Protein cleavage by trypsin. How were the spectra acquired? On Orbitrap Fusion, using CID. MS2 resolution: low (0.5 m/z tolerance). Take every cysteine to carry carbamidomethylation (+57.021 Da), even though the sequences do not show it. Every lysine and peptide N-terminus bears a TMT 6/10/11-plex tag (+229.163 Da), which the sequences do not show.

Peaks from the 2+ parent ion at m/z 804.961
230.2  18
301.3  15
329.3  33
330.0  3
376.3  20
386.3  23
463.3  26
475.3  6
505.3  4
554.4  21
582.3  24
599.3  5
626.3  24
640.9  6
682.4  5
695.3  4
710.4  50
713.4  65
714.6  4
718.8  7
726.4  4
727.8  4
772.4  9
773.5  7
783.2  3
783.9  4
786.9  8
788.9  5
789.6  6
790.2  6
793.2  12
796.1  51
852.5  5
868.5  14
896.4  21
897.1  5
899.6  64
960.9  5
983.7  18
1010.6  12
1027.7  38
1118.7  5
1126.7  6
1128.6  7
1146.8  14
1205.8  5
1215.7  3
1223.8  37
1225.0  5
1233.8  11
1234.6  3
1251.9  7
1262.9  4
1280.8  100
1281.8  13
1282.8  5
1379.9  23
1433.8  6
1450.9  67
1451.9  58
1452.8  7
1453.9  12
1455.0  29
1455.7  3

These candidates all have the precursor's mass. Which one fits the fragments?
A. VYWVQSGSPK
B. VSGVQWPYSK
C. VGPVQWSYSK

C = VGPVQWSYSK.

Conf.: 0.99
Explained peaks:
301.3: a1
329.3: b1
376.3: y1
386.3: b2
463.3: y2
554.4: a4
582.3: b4
626.3: y3
640.9: y9^2
682.4: a5
695.3: y4-H2O
710.4: b5
713.4: y4
714.6: y4 13C
796.1: prec-H2O^2
868.5: a6
896.4: b6
899.6: y5
983.7: b7
1010.6: y6-NH3
1027.7: y6
1118.7: a8
1126.7: y7
1128.6: b8-H2O
1146.8: b8
1215.7: b9-H2O
1223.8: y8
1233.8: b9
1262.9: y9-H2O
1280.8: y9
1281.8: y9 13C